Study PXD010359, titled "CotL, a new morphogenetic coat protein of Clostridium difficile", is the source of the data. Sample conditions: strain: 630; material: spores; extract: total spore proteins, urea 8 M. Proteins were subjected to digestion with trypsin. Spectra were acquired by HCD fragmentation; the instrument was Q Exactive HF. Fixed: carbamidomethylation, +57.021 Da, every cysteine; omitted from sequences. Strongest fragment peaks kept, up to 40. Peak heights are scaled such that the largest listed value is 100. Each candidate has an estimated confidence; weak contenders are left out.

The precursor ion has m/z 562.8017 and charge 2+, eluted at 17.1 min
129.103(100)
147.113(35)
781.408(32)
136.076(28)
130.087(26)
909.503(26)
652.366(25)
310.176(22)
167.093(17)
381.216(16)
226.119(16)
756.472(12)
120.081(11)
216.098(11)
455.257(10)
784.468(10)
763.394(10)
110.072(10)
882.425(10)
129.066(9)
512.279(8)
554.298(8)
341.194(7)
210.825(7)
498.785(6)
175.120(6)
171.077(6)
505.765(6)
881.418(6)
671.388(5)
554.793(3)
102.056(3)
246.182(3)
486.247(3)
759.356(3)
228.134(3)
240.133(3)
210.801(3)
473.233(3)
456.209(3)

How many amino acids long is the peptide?
Residue count: 10.

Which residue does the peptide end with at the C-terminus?
K = lysine.

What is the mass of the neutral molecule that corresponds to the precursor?
By the relation M = (m/z − 1.00728) × 2, M is 1123.589 Da.

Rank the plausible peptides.
TNKEGTIAYK
Conf.: secure

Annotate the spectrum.
imm E	102.056
y1-H2O	129.103
y1-NH3	130.087
imm Y	136.076
y1	147.113
b2	216.098
y2	310.176
y3	381.216
y8^2+	455.257
b4-NH3	456.209
b4	473.233
y9^2+	512.279
y6	652.366
y7-H2O	763.394
y7	781.408
y8	909.503

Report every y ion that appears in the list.
y1, y2, y3, y6, y7, y8 and y9.

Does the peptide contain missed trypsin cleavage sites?
The peptide has 1, after K3.